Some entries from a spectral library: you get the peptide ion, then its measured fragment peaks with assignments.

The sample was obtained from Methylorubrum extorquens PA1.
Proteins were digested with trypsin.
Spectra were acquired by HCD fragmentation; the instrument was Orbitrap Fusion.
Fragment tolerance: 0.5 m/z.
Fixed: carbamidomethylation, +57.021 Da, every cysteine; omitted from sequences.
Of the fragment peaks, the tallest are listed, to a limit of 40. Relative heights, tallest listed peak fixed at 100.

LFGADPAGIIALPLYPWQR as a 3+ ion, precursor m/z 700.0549
(120.23, 6.8) [immonium F] (136.09, 6.3) [immonium Y] (175.19, 5.3) [y1] (183.14, 18.9) (185.20, 5.2) (211.20, 17.8) (233.08, 12.0) (261.20, 5.6) [b2]
(293.53, 5.5) (339.12, 5.2) (374.23, 7.1) (421.61, 9.6) [b9^2] (452.30, 7.1) (454.22, 5.3) (478.45, 12.5) [b10^2] (480.18, 24.0)
(496.07, 5.6) (513.87, 9.8) [b11^2] (517.34, 5.6) (523.48, 11.0) (551.49, 10.3) (582.37, 5.6) (586.34, 47.4) [y4] (610.60, 5.9)
(653.08, 10.2) (672.03, 5.3) (674.76, 8.1) (694.46, 8.8) [parent-H2O^3] (695.61, 41.7) (729.49, 17.3) [b8] (749.42, 29.8) [y5] (750.57, 6.2) [y5 iso1]
(842.48, 41.6) [b9] (843.46, 10.3) [b9 iso1] (862.48, 14.8) [y6] (955.61, 13.0) [b10] (959.59, 100.0) [y7] (960.59, 29.3) [y7 iso1] (1026.66, 17.4) [b11] (1027.66, 7.6) [b11 iso1]
Assignment confidence: near certain, 99%

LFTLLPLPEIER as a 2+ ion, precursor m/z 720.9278
(120.14, 3.7) [immonium F] (175.19, 2.5) [y1] (187.15, 2.1) (215.17, 6.4) (227.15, 3.3) (233.15, 8.0) [a2] (249.15, 2.6) (261.13, 8.8) [b2]
(295.05, 2.0) (310.12, 4.4) (328.19, 5.6) (329.10, 2.2) (344.20, 19.2) [b3-H2O] (362.12, 17.7) [b3] (363.18, 2.2) [b3 iso1] (417.16, 2.2) [y3]
(423.35, 3.8) (427.37, 2.7) [y7^2] (429.29, 5.7) (430.23, 6.1) (441.28, 3.7) (447.38, 4.6) [a4] (457.27, 15.6) [b4-H2O] (458.16, 2.0) [b4-H2O iso1]
(475.26, 9.3) [b4] (483.79, 3.5) [y8^2] (525.41, 2.1) (542.43, 2.1) (543.45, 3.3) (560.56, 2.5) [a5] (570.45, 7.1) [b5-H2O] (588.47, 3.4) [b5]
(626.52, 1.9) [y5-NH3] (643.38, 7.3) [y5] (853.55, 100.0) [y7] (854.57, 23.1) [y7 iso1] (966.63, 12.2) [y8] (967.70, 3.0) [y8 iso1] (1079.78, 3.0) [y9] (1180.75, 2.9) [y10]
Assignment confidence: near certain, 99%